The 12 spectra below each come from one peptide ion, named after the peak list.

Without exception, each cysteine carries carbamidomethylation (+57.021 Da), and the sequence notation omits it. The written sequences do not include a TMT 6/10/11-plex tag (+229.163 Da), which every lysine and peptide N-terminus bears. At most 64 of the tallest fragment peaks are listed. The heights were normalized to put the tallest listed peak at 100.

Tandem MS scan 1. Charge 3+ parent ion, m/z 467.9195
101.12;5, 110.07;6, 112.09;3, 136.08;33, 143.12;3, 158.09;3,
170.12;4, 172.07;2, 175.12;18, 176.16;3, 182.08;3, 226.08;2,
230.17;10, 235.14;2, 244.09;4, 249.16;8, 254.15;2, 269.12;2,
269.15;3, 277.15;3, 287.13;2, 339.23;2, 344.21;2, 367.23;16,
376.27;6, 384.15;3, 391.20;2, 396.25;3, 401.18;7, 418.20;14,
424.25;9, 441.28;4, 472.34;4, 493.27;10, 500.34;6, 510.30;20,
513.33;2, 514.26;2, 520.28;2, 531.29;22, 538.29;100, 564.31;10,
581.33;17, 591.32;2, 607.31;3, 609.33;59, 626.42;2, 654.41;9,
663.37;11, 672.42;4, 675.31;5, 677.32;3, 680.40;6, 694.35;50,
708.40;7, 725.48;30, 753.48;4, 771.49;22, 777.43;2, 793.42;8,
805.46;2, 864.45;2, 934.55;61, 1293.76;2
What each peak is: imm. H (110.07), imm. R-NH3 (112.09), imm. Y (136.08), y1-NH3 (158.09), int(GN) (172.07), y1 (175.12), int(NE-H2O) (226.08), whole tag (230.17), int(NE) (244.09), int(YL-CO) (249.16), int(YL) (277.15), y2-NH3 (287.13), a1 (339.23), b1 (367.23), int(YLN) (391.20), a2 (396.25), y3-NH3 (401.18), y3 (418.20), b2 (424.25), a3 (510.30), y4-NH3 (514.26), b3-H2O (520.28), y4 (531.29), b3 (538.29), a4 (581.33), b4-H2O (591.32), b4 (609.33), y5-NH3 (677.32), a5 (680.40), y5 (694.35), b5 (708.40), y6 (793.42), y7 (864.45)
Candidate peptides:
1) HGNAVYLNER 0.99
Explained intensity: 66%; Source protein: Propionyl-CoA carboxylase alpha chain, mitochondrial (NEMVEDRAFT_v1g171935, A7SLP5); Residues: 254-263; Measured neutral mass: 1400.737 Da

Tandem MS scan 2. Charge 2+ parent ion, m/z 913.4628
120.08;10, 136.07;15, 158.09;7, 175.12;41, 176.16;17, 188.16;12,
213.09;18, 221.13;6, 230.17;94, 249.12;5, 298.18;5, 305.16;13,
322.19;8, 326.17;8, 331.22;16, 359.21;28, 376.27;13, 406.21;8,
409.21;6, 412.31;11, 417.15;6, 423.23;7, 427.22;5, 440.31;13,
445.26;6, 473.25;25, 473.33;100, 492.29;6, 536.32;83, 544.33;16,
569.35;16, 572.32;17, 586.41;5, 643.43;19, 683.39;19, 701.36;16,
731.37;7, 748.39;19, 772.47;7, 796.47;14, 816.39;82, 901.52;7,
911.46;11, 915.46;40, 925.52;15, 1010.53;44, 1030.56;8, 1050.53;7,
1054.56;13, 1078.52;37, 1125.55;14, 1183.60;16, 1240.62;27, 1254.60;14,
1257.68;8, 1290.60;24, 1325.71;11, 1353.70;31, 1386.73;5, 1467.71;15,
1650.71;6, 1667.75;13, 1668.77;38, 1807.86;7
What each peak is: imm. F (120.08), imm. Y (136.07), y1-NH3 (158.09), y1 (175.12), int(PD) (213.09), int(TF-CO) (221.13), whole tag (230.17), int(TF) (249.12), y2-NH3 (305.16), y2 (322.19), int(PDI) (326.17), a1 (331.22), b1 (359.21), y3-NH3 (406.21), y3 (423.23), int(PDIT) (427.22), a2 (445.26), b2 (473.25), y4 (536.32), a3 (544.33), b3 (572.32), b4 (701.36), y6-NH3 (731.37), y6 (748.39), b5 (816.39), y7 (911.46), b6 (915.46), y8 (1010.53), a7 (1050.53), b7 (1078.52), y9 (1125.55), y10 (1254.60), b9 (1290.60), y12 (1467.71)
Candidate peptides:
1) ENVEDVYPDITFR 0.99
Explained intensity: 62%; Source protein: Integrin alpha-2 domain-containing protein (NEMVEDRAFT_v1g238305, A7RHH6); Residues: 599-611; Measured neutral mass: 1824.911 Da

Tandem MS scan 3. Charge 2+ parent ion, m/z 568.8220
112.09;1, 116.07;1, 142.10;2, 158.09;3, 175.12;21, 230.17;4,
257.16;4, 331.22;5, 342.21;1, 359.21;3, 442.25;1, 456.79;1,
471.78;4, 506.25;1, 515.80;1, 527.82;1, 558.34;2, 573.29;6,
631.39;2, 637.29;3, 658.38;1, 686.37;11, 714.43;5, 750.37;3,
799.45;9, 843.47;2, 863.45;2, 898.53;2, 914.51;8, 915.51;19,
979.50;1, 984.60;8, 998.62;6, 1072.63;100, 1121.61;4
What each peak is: imm. R-NH3 (112.09), y1-NH3 (158.09), y1 (175.12), whole tag (230.17), y2-NH3 (257.16), a1 (331.22), b1 (359.21), b2-CH4SO (442.25), b2 (506.25), b3-CH4SO (573.29), y5 (631.39), b3 (637.29), b4-CH4SO (686.37), y6-CH4SO (714.43), b4 (750.37), b5-CH4SO (799.45), b5 (863.45), b6-CH4SO (898.53)
Candidate peptides:
1) EM[Oxidation]MIIVR 0.99
Explained intensity: 35%; Source protein: Uncharacterized protein (NEMVEDRAFT_v1g238064, A7RGF1); Residues: 192-198; Measured neutral mass: 1135.629 Da

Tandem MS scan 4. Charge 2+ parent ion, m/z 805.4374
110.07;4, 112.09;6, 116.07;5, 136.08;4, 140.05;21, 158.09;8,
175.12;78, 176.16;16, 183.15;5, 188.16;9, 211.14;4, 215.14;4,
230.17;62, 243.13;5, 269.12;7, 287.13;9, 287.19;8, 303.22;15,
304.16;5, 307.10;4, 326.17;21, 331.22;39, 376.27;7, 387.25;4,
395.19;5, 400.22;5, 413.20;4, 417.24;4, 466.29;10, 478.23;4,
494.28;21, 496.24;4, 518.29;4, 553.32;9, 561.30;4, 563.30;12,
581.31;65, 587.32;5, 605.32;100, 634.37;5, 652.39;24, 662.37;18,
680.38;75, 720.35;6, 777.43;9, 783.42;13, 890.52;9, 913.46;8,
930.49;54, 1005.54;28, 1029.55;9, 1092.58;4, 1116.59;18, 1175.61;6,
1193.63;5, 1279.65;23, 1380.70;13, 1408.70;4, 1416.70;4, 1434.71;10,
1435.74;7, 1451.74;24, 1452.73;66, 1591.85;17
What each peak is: imm. R-NH3 (112.09), imm. Y (136.08), y1-NH3 (158.09), y1 (175.12), int(PI-CO) (183.15), int(PI) (211.14), int(TL) (215.14), whole tag (230.17), int(LE) (243.13), y2-NH3 (287.13), a1 (303.22), y2 (304.16), int(PID) (326.17), b1 (331.22), y3-NH3 (400.22), int(PIDS) (413.20), y3 (417.24), a2 (466.29), b2 (494.28), y4 (518.29), a3 (553.32), b3-H2O (563.30), b3 (581.31), y5-H2O (587.32), y5 (605.32), a4 (652.39), b4-H2O (662.37), b4 (680.38), y6 (720.35), b5 (777.43), b6 (890.52), y8-NH3 (913.46), y8 (930.49), b7 (1005.54), y9 (1029.55), b8 (1092.58), y10 (1116.59), b9-H2O (1175.61), b9 (1193.63), y11 (1279.65), b11 (1435.74)
Candidate peptides:
1) TYSVPIDSTLER 0.99
Explained intensity: 76%; Measured neutral mass: 1608.860 Da

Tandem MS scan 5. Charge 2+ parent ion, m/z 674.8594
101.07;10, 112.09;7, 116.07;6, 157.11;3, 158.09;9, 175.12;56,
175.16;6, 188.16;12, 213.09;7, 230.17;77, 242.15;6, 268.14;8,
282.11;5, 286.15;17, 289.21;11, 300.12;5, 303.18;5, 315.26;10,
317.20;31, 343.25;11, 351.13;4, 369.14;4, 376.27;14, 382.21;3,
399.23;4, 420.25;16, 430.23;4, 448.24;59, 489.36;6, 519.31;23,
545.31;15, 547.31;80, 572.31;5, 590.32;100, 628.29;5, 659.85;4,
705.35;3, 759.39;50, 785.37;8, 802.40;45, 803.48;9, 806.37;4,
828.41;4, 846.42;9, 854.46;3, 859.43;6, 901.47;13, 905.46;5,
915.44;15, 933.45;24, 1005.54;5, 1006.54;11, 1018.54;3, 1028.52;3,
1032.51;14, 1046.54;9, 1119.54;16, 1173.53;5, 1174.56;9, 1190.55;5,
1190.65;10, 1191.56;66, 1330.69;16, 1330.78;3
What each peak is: imm. Q (101.07), imm. R-NH3 (112.09), y1-H2O (157.11), y1-NH3 (158.09), y1 (175.12), int(PD) (213.09), whole tag (230.17), int(LQ) (242.15), int(PDS-H2O) (282.11), y2-NH3 (286.15), a1 (289.21), int(PDS) (300.12), y2 (303.18), b1 (317.20), y3-NH3 (399.23), a2 (420.25), b2-H2O (430.23), b2 (448.24), a3 (519.31), b3 (547.31), y5-H2O (572.31), y5 (590.32), int(PDSSLQ) (628.29), y6 (705.35), b5 (759.39), y7-NH3 (785.37), y7 (802.40), b6-H2O (828.41), b6 (846.42), y8 (901.47), a7 (905.46), b7-H2O (915.44), b7 (933.45), a8 (1018.54), b8-H2O (1028.52), y9 (1032.51), b8 (1046.54)
Candidate peptides:
1) SMVPDSSLQR 0.99
Explained intensity: 74%; Source protein: Fibrinogen C-terminal domain-containing protein (NEMVEDRAFT_v1g248548, A7T1U4); Residues: 269-278; Measured neutral mass: 1347.704 Da

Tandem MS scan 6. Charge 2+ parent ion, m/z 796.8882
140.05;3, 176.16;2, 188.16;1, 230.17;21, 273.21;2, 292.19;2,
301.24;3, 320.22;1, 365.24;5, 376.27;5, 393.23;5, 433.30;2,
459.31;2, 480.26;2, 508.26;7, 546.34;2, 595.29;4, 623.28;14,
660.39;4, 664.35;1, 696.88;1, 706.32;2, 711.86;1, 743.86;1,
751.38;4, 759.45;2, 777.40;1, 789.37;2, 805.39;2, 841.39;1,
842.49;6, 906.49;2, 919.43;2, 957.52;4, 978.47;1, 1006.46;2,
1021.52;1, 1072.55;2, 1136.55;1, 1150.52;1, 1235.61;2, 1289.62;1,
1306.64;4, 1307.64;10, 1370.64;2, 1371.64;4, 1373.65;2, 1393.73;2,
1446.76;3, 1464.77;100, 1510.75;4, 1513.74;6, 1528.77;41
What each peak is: whole tag (230.17), a1 (365.24), y1 (376.27), b1 (393.23), y2-CH4SO (459.31), a2 (480.26), b2 (508.26), y3-CH4SO (546.34), a3 (595.29), b3 (623.28), y4-CH4SO (660.39), b4-CH4SO (706.32), y5-CH4SO (759.45), b5-CH4SO (805.39), y6-CH4SO (906.49), b6-CH4SO (919.43), b7-CH4SO (1006.46), y7-CH4SO (1021.52), y8-CH4SO (1136.55)
Candidate peptides:
1) YDDM[Oxidation]VNSM[Oxidation]K 0.90
Explained intensity: 28%; Source protein: 14-3-3 domain-containing protein (NEMVEDRAFT_v1g104509, A7S4S2); Residues: 20-28; Measured neutral mass: 1591.762 Da

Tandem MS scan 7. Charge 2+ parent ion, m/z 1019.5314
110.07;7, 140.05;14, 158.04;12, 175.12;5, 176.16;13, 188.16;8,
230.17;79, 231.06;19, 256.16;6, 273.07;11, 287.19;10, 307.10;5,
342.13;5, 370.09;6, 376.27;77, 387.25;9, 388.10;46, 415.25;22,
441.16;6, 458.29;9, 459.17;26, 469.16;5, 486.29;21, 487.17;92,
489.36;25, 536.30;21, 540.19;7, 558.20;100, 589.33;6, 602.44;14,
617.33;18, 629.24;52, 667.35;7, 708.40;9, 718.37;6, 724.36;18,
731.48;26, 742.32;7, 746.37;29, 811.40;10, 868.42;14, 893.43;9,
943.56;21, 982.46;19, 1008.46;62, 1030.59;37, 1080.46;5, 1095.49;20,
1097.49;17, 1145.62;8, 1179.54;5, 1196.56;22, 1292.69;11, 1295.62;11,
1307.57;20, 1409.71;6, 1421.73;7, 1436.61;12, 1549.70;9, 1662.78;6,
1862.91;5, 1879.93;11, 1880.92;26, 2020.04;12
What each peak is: whole tag (230.17), b1 (287.19), int(PDE) (342.13), y1 (376.27), a2 (387.25), b2 (415.25), a3 (458.29), b3 (486.29), y2 (489.36), a4 (589.33), y3 (602.44), b4 (617.33), a5 (718.37), y4 (731.48), b5 (746.37), b6 (893.43), y6 (943.56), b7 (1008.46), y7 (1030.59), b8 (1095.49), y8 (1145.62), y9 (1292.69), b10 (1307.57), y10 (1421.73), b11 (1436.61), b12 (1549.70), b13 (1662.78)
Candidate peptides:
1) GQAMEFDSPDELLK 0.99
Explained intensity: 46%; Source protein: Multidrug resistance-associated protein 4-like (NEMVEDRAFT_v1g115547, A7SEN5); Residues: 1250-1263; Measured neutral mass: 2037.048 Da

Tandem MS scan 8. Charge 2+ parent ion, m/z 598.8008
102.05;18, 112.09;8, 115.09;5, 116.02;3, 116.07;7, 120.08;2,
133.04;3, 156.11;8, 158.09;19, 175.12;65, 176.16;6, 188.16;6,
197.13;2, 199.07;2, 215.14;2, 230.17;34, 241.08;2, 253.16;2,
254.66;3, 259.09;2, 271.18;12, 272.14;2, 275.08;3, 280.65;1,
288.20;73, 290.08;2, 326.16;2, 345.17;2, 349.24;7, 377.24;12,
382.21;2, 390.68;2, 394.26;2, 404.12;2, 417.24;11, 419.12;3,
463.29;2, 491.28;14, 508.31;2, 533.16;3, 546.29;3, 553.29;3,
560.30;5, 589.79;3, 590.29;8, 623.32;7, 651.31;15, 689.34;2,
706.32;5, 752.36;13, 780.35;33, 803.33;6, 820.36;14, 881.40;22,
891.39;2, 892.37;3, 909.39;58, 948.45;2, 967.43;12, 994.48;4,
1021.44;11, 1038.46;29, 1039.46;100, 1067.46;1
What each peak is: imm. E (102.05), imm. R-NH3 (112.09), imm. F (120.08), imm. C(cam) (133.04), y1-NH3 (158.09), y1 (175.12), whole tag (230.17), int(EE-H2O) (241.08), int(EE) (259.09), y2-NH3 (271.18), int(NC) (275.08), y2 (288.20), int(CE) (290.08), a1 (349.24), b1 (377.24), int(NCE) (404.12), y3 (417.24), int(CEE) (419.12), a2 (463.29), b2 (491.28), int(NCEE) (533.16), y4 (546.29), parent-H2O^2+ (589.79), parent-NH3^2+ (590.29), a3 (623.32), b3 (651.31), y5 (706.32), a4 (752.36), b4 (780.35), y6-NH3 (803.33), y6 (820.36), a5 (881.40), b5-H2O (891.39), b5-NH3 (892.37), b5 (909.39)
Candidate peptides:
1) FNCEELR 0.99
Explained intensity: 68%; Measured neutral mass: 1195.587 Da

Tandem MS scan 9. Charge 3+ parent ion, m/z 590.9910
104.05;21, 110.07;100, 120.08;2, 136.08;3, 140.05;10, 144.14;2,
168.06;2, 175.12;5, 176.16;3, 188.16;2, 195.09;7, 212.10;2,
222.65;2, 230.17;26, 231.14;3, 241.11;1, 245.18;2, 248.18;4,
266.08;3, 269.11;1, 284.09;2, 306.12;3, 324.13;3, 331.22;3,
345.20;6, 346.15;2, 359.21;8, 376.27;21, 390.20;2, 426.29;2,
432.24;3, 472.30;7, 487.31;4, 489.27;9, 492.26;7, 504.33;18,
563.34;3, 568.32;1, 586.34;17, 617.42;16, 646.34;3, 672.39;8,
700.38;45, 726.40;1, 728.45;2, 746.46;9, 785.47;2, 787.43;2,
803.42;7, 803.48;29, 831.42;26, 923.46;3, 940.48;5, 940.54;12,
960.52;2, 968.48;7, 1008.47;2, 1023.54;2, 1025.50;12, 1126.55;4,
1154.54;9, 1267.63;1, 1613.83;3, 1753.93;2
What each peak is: imm. M (104.05), imm. H (110.07), int(HG) (195.09), whole tag (230.17), int(MH-CO) (241.11), int(MH) (269.11), int(HGE-H2O) (306.12), int(HGE) (324.13), a1 (331.22), b1 (359.21), y1 (376.27), b2 (472.30), y2-NH3 (487.31), y2 (504.33), b3-H2O (568.32), b3 (586.34), y3 (617.42), a4 (672.39), b4 (700.38), y4-H2O (728.45), y4 (746.46), y5-H2O (785.47), a5 (803.42), y5 (803.48), b5 (831.42), a6 (940.48), y6 (940.54), b6 (968.48), b7-NH3 (1008.47), b7 (1025.50), a8 (1126.55), b8 (1154.54), b9 (1267.63)
Candidate peptides:
1) EINNMHGELQK 0.99
Explained intensity: 82%; Measured neutral mass: 1769.951 Da

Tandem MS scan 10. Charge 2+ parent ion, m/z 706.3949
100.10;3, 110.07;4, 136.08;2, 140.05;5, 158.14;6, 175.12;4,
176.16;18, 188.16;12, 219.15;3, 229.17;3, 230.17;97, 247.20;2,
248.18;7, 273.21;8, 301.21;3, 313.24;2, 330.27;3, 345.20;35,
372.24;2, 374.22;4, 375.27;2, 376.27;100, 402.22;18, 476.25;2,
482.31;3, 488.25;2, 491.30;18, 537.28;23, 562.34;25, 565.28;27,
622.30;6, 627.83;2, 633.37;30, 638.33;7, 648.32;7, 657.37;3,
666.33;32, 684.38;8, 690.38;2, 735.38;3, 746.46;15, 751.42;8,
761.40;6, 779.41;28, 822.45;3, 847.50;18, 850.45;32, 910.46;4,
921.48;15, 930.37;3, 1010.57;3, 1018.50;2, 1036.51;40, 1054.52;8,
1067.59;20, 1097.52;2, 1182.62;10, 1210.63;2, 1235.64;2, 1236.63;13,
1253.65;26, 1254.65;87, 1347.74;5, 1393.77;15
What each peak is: imm. Y (136.08), whole tag (230.17), b1 (345.20), a2 (374.22), y1 (376.27), b2 (402.22), y2 (491.30), a3 (537.28), y3 (562.34), b3 (565.28), y4 (633.37), a4 (638.33), b4-H2O (648.32), b4 (666.33), y5 (746.46), a5 (751.42), b5-H2O (761.40), b5 (779.41), a6 (822.45), y6 (847.50), b6 (850.45), b7 (921.48), y7 (1010.57), b8-H2O (1018.50), b8 (1036.51), y8 (1067.59)
Candidate peptides:
1) DGYTLAADK 0.99
Explained intensity: 68%; Source protein: EGF-like domain-containing protein (NEMVEDRAFT_v1g182469, A7RVN4); Residues: 339-347; Measured neutral mass: 1410.775 Da

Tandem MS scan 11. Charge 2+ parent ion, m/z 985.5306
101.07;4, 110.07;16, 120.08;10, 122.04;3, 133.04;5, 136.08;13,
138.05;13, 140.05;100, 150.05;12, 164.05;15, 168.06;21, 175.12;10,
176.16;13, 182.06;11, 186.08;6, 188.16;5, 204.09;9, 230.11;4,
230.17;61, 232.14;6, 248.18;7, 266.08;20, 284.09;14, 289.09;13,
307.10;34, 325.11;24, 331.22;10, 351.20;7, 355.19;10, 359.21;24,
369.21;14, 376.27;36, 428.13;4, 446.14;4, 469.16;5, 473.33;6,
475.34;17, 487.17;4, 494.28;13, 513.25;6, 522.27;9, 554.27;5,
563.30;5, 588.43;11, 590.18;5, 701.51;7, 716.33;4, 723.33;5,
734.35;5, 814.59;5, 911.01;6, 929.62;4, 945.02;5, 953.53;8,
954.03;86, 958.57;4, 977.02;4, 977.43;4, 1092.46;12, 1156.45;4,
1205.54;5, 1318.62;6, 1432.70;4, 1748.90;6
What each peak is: imm. Q (101.07), imm. Y (136.08), whole tag (230.17), a1 (331.22), b1 (359.21), y1 (376.27), y2 (475.34), a2 (494.28), b2 (522.27), y3 (588.43), y4 (701.51), b4-CH4SO (734.35), y5 (814.59), y6 (929.62), parent-CH4SO^2+ (953.53), parent-NH3^2+ (977.02), b7-CH4SO (1092.46), b8-CH4SO (1205.54), b9-CH4SO (1318.62)
Candidate peptides:
1) EYM[Oxidation]EQDDILIVK 0.99
Explained intensity: 30%; Source protein: DNA-directed RNA polymerase II subunit RPB3 (NEMVEDRAFT_v1g190101, A7SI64); Residues: 141-152; Measured neutral mass: 1969.047 Da

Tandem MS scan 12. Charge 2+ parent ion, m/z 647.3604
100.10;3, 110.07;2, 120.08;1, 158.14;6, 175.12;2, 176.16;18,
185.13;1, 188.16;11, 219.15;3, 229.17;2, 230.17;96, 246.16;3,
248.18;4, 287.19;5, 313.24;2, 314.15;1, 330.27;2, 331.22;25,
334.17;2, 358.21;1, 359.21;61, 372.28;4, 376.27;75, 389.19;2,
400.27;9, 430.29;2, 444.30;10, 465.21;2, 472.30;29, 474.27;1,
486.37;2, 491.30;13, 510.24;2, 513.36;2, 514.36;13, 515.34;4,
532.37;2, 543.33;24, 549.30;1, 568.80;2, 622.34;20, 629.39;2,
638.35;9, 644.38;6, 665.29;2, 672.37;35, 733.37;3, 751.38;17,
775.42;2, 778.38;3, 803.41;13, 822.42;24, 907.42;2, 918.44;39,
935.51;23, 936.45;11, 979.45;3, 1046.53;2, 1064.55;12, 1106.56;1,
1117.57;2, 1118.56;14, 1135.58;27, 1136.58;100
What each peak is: int(LA) (185.13), whole tag (230.17), a1 (331.22), b1 (359.21), y1 (376.27), a2 (444.30), b2 (472.30), y2-NH3 (474.27), y2 (491.30), a3 (515.34), b3 (543.33), y3 (622.34), parent-H2O^2+ (638.35), a4 (644.38), b4 (672.37), y4-H2O (733.37), y4 (751.38), a5 (775.42), b5 (803.41), y5 (822.42), b6 (918.44), y6 (935.51)
Candidate peptides:
1) ELAEMDK 0.99
Explained intensity: 64%; Source protein: ShKT domain-containing protein (NEMVEDRAFT_v1g241092, A7RW24); Residues: 43-49; Measured neutral mass: 1292.706 Da

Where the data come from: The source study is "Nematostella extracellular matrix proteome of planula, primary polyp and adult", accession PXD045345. The analysed material came from Nematostella vectensis. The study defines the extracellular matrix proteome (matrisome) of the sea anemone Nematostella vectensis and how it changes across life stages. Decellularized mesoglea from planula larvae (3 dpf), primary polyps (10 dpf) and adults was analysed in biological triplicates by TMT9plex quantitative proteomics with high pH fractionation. The protease used was trypsin. Which instrument? Q Exactive.